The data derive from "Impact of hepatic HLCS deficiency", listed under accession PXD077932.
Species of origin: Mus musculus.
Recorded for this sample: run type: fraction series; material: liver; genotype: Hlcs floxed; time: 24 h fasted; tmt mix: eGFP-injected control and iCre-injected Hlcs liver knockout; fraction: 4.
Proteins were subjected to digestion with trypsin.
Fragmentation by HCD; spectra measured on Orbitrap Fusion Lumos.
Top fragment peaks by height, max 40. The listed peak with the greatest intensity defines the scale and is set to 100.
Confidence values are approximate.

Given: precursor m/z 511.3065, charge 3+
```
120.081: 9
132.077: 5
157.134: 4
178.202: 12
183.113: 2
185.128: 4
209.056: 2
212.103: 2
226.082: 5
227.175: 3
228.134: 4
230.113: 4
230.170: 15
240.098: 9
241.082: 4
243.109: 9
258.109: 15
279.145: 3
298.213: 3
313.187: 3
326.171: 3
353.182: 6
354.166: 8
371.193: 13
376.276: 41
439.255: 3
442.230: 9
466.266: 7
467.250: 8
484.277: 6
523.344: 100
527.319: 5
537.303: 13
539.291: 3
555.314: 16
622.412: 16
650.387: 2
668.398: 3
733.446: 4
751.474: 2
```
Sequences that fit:
1. QEILAINQVFK[TMT6plex]: 99%
Monoisotopic mass: 1530.8973 Da
Precursor mass error: +0.3 ppm
Share of listed intensity explained: 85%
Bonds covered: 8 of 10
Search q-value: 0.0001
Taxon: Mus musculus
Observed mass: 1530.898 Da
Order taken from the database: Q1-E2, N7-Q8
Peak assignments:
- y1, 376.276
- y2, 523.344
- y3, 622.412
- b2, 258.109
- b3, 371.193
- b4, 484.277
- b5, 555.314
- b6, 668.398
- y4-17, 733.446
- b2-18, 240.098
- b2-17, 241.082
- b3-18, 353.182
- b3-17, 354.166
- b4-18, 466.266
- b4-17, 467.250
- b5-18, 537.303
- b6-18, 650.387
- a2, 230.113
- a5, 527.319
- int. LA-28, 157.134
- int. LA, 185.128
- int. IL, 227.175
- int. IN, 228.134
- int. NQ, 243.109
- int. ILA, 298.213
- Imm-F, 120.081
- cleaved tag, 230.170